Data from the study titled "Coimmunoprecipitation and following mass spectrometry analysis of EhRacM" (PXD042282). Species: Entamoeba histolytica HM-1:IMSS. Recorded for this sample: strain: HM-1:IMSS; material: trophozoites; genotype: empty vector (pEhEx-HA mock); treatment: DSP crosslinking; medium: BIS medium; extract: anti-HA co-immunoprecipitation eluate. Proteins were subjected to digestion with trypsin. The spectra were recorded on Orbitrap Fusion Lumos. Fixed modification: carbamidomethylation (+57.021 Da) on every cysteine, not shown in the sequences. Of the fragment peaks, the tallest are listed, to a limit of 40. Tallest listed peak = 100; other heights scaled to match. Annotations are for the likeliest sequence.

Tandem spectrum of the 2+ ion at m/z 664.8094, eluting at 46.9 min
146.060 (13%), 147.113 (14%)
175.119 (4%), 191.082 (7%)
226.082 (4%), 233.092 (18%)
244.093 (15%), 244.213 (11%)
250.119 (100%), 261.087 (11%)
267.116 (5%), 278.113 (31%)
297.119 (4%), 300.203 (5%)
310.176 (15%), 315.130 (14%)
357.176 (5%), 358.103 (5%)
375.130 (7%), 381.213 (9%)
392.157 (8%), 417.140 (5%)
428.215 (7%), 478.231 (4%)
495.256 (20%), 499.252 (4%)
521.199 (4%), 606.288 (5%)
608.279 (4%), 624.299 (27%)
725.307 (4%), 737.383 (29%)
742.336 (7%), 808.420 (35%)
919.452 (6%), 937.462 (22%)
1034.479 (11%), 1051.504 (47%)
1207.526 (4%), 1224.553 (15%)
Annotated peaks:
- y1 +K, 147.113
- y2 +Y, 310.176
- y3 +A, 381.213
- y4 +N, 495.256
- y5 +E, 624.299
- y6 +L, 737.383
- y7 +A, 808.420
- y8 +E, 937.462
- y9 +N, 1051.504
- b2 +NY, 278.113
- b3 +N, 392.157
- b4 +E, 521.199
- y4-NH3, 478.231
- y5-H2O, 606.288
- y8-H2O, 919.452
- y9-NH3, 1034.479
- b2-NH3, 261.087
- b3-NH3, 375.130
- a2, 250.119
- internal NE-H2O, 226.082
- internal NE, 244.093
- internal NEA-H2O, 297.119
- internal NEA, 315.130
- internal LEN, 357.176
- internal NEAL, 428.215
Candidates:
1. NYNEALENAYK (confidence 0.99)
Modified residues: none
Calculated monoisotopic mass: 1327.6044 Da
Mass error: -0.1 ppm
Share of listed intensity explained: 80%
Backbone bonds with an ion: 9 of 10
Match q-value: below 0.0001
Protein: Vacuolar protein sorting 35, putative (EHI_041950, C4M4G0)
Residues: 36-46
Organism: Entamoeba histolytica
Precursor neutral mass: 1327.604 Da
Order not shown by the fragments: N1-Y2